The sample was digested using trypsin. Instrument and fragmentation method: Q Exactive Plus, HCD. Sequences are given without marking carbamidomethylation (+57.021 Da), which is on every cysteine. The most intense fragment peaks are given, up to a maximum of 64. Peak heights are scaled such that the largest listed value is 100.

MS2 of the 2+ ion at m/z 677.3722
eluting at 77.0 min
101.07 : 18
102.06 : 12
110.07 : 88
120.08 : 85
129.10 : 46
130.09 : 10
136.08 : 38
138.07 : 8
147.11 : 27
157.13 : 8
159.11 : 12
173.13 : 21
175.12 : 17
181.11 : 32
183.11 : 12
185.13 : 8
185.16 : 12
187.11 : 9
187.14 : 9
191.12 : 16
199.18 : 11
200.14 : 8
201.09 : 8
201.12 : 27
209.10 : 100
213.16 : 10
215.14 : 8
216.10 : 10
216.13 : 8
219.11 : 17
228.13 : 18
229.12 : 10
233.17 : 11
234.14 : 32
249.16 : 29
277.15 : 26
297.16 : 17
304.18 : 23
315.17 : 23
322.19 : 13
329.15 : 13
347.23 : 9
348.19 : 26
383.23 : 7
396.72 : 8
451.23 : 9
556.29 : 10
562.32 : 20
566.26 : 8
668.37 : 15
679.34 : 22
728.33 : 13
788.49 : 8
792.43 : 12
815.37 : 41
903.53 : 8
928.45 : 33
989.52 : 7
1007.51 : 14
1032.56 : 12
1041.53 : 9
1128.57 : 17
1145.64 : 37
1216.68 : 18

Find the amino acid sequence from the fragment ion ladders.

Precursor neutral mass is 1352.730 Da (m/z 677.3722, charge state 2+).

The y series is read from the C-terminus and starts from water plus a proton (19.018):
y1 147.11: +128.09 = K
y2 234.14: +87.03 = S
y3 347.23: +113.09 = L/I
y5 562.32: +215.09 = possibly N + T, or Q + S
y7 788.49: +226.17 = tentatively L/I + L/I
y9 1032.56: +244.07 = possibly D + E, or M(+15.99) + P
y10 1145.64: +113.08 = L/I
y11 1216.68: +71.04 = A
What remains between the final y ion and the whole peptide (MH+)? 137.06 = H

From a start of one proton (1.007), the b ions read from the N-terminal end:
b2 209.10: +208.09 = possibly A + H
b3 322.19: +113.09 = L/I
b4 451.23: +129.04 = E
b5 566.26: +115.03 = D
b6 679.34: +113.08 = L/I
b7 792.43: +113.09 = L/I
b9 1007.51: +215.08 = possibly N + T, or Q + S
Subtracting water and the last b ion from MH+: 328.22 = a stretch that the mass alone does not identify

These steps get as far as HALEDLL[gap 215.08]LSK, leaving the gaps open. Each L may be isoleucine.

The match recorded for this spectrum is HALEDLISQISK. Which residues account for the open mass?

The gap of 215.08 is SQ, calculated 215.091.
Whole peptide: calculated 1352.730 Da, measured 1352.730.

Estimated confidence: 99%
Marked peaks: 101.07: imm. Q | 102.06: imm. E | 110.07: imm. H | 129.10: y1-H2O | 130.09: y1-NH3 | 147.11: y1 | 157.13: int AL-CO | 173.13: int IS-CO | 181.11: a2 | 183.11: int IS-H2O | 185.13: int AL | 201.12: int IS | 209.10: b2 | 216.10: int SQ | 216.13: y2-H2O | 229.12: int DL | 234.14: y2 | 304.18: b3-H2O | 322.19: b3 | 347.23: y3 | 396.72: b7^2+ | 451.23: b4 | 562.32: y5 | 566.26: b5 | 668.37: prec-H2O^2+ | 679.34: b6 | 788.49: y7 | 792.43: b7 | 1007.51: b9 | 1032.56: y9 | 1145.64: y10 | 1216.68: y11
Probable co-eluting peptide: LNSLLSGDFYAR, charge 2, m/z 678.35; its peaks: 175.12: y1 | 228.13: b2 | 315.17: b3 | 556.29: y4 | 728.33: y6 | 815.37: y7 | 928.45: y8 | 1041.53: y9 | 1128.57: y10